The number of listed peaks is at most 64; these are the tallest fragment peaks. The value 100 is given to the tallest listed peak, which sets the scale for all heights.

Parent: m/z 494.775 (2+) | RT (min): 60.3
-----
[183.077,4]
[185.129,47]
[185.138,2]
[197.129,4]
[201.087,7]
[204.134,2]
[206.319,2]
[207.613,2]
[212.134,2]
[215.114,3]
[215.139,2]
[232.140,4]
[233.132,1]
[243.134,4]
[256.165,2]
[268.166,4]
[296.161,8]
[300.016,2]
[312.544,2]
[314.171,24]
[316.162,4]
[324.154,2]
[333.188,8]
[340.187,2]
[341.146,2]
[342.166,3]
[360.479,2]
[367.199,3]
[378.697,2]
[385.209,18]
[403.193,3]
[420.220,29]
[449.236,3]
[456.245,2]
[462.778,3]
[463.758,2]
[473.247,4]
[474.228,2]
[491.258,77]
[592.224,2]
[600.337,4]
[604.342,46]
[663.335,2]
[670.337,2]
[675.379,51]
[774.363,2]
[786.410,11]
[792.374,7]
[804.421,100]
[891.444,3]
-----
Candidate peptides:
* AIEAIASTGR: 99%
Modifications: none | Chemical formula: C41H73N13O15 | Share of listed intensity explained: 88% | Protein match: Small ribosomal subunit protein uS2 (rpsB, Q8KBK6) | Precursor neutral mass: 987.535 Da | Stretches of unproven order: A1-I2, G9-R10
What each peak is: 232.140: y2+; 333.188: y3+; 420.220: y4+; 491.258: y5+; 604.342: y6+; 675.379: y7+; 804.421: y8+; 185.129: b2+; 314.171: b3+; 385.209: b4+; 215.114: y2-NH3+; 316.162: y3-NH3+; 403.193: y4-NH3+; 473.247: y5-H2O+; 474.228: y5-NH3+; 786.410: y8-H2O+; 296.161: b3-H2O+; 367.199: b4-H2O+; 183.077: int. EA-H2O; 201.087: int. EA; 215.139: int. IE-CO; 243.134: int. IE; 256.165: int. AIA

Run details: The sample was sourced from Chlorobaculum tepidum TLS. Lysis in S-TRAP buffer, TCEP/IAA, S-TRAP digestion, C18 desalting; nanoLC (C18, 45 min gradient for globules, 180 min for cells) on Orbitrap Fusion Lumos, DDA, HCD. The sample: material: whole cell lysate; time: 20 hours post incubation. Proteolysis: trypsin. Peptide fragmentation: HCD.